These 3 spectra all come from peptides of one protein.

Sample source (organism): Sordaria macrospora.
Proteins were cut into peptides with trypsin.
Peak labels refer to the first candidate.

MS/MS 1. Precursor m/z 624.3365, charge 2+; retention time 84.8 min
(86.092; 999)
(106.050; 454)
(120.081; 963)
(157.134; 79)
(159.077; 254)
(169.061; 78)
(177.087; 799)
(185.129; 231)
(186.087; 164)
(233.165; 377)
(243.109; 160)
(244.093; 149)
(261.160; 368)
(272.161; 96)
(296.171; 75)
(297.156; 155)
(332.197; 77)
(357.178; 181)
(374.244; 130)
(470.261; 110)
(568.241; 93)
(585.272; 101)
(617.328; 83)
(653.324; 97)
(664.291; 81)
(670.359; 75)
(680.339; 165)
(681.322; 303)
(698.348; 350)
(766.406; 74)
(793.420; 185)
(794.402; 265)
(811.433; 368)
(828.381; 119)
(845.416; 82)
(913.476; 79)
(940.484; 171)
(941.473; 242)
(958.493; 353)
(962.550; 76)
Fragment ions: imm(F) at 120.081, y2 at 177.087, y1 at 106.050, int(IF-CO) at 233.165, b8 at 811.433, int(IF) at 261.160, b9 at 958.493, b7 at 698.348, b7-NH3 at 681.322, b8-NH3 at 794.402, y2-H2O at 159.077, b9-NH3 at 941.473, int(IA) at 185.129, b8-H2O at 793.420, int(DQI) at 357.178, b9-H2O at 940.484, b7-H2O at 680.339, b2 at 186.087, b3 at 243.109, int(DQ) at 244.093, int(IIF) at 374.244, int(DQII) at 470.261, y3-H2O at 272.161, b6-NH3 at 568.241, int(IA-CO) at 157.134, b2-NH3 at 169.061, int(FIA) at 332.197
Top candidate: ANGVDQIIFIAS
Confidence: very strong

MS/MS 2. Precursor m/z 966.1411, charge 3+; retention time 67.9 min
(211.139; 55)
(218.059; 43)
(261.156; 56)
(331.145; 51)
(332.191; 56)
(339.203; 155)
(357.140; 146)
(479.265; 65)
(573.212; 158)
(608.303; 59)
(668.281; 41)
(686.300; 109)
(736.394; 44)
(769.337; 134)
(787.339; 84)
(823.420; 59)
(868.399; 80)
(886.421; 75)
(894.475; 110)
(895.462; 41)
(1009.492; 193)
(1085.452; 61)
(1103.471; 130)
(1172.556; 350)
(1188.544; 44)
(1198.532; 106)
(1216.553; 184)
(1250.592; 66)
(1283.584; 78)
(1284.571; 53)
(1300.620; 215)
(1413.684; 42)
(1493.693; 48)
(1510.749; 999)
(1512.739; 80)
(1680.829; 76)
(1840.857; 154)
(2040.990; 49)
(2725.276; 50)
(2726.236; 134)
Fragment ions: y13 at 1510.749, y10 at 1172.556, y11 at 1300.620, y9 at 1009.492, b12 at 1216.553, int(PSGDTD) at 573.212, int(PIQ) at 339.203, y16 at 1840.857, int(PSGD) at 357.140, y8 at 894.475, b12-H2O at 1198.532, y11-NH3 at 1283.584, y15 at 1680.829, y4 at 479.265, y5 at 608.303, y7 at 823.420, y2 at 261.156, y3 at 332.191, int(C(+57.02)GL) at 331.145, y18 at 2040.990, y6 at 736.394, int(C(+57.02)G) at 218.059, y12 at 1413.684
Top candidate: VAPSGDTDLTVC(+57.02)GLPIQYDASKEFANK
Confidence: very strong

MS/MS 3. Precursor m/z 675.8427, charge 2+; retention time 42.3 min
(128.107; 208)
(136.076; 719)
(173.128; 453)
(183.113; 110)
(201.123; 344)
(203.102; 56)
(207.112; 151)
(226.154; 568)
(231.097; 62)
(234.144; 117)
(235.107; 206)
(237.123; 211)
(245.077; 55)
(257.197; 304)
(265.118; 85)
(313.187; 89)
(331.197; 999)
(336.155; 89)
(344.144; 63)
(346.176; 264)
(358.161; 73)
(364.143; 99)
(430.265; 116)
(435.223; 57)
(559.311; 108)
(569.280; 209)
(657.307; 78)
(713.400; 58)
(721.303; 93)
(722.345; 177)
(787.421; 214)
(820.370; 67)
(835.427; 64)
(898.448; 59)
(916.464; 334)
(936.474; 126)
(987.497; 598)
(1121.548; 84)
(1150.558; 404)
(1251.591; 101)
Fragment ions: y3 at 331.197, imm(Y) at 136.076, y9 at 987.497, int(PK) at 226.154, a2 at 173.128, y10 at 1150.558, b2 at 201.123, y8 at 916.464, b3-H2O at 346.176, y7 at 787.421, int(TY-CO) at 237.123, int(YA) at 235.107, int(YA-CO) at 207.112, y2 at 234.144, y4 at 430.265, b2-H2O at 183.113, y5 at 559.311, int(TYA) at 336.155, y3-H2O at 313.187, int(TY) at 265.118, y6-NH3 at 657.307, int(ELD) at 358.161, int(DEV) at 344.144, y8-H2O at 898.448, b4 at 435.223, int(DE) at 245.077
Top candidate: VTYAELDEVPKS
Confidence: very strong

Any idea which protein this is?
Thioredoxin peroxidase (SMACR_02880, A0A8S8ZX63).

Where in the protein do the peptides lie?
VAPSGDTDLTVCGLPIQYDASKEFANK (19-45), ANGVDQIIFIAS (77-88), VTYAELDEVPKS (142-153).

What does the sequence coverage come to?
Coverage by residue: 51 of 166 (31%).